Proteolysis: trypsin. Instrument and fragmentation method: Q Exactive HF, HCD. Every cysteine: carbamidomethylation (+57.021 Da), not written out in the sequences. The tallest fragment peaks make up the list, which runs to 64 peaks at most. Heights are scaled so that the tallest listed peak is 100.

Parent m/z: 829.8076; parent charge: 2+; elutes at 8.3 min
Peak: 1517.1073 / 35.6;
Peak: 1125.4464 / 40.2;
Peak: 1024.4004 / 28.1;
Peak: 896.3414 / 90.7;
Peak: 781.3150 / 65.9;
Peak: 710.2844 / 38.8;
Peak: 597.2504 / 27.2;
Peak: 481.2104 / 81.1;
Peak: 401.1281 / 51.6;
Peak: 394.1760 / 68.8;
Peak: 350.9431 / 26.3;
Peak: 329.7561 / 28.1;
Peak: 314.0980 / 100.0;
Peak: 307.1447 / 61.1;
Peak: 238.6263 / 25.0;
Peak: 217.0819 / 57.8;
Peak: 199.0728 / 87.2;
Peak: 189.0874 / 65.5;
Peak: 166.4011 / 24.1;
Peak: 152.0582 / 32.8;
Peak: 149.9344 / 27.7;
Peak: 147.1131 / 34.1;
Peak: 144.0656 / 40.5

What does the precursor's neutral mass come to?
Taking the proton mass 1.00728 off the m/z and then multiplying by 2 gives 1657.601 Da.

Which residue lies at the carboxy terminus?
K (lysine).

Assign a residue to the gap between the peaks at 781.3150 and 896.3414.
Between the peaks lies a gap of 115.0264, matching aspartate (D), for which the residue mass is 115.0269.

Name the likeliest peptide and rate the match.
DTDSDTQDANDSSCK
How sure: 99%

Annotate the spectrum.
314.0980 b3-18, 896.3414 y8, 199.0728 b2-18, 481.2104 y4, 394.1760 y3, 781.3150 y7, 189.0874 a2, 307.1447 y2, 217.0819 b2, 401.1281 b4-18, 1125.4464 y10, 710.2844 y6, 147.1131 y1, 1024.4004 y9

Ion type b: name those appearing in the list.
b2.

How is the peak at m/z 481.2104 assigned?
The peak at m/z 481.2104 belongs to y4, i.e. the last 4 residues (SSCK), charge 1+.

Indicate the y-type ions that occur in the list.
y1, y2, y3, y4, y6, y7, y8, y9 and y10.

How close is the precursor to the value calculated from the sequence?
With a calculated m/z of 829.8078, the error comes to -0.2 ppm.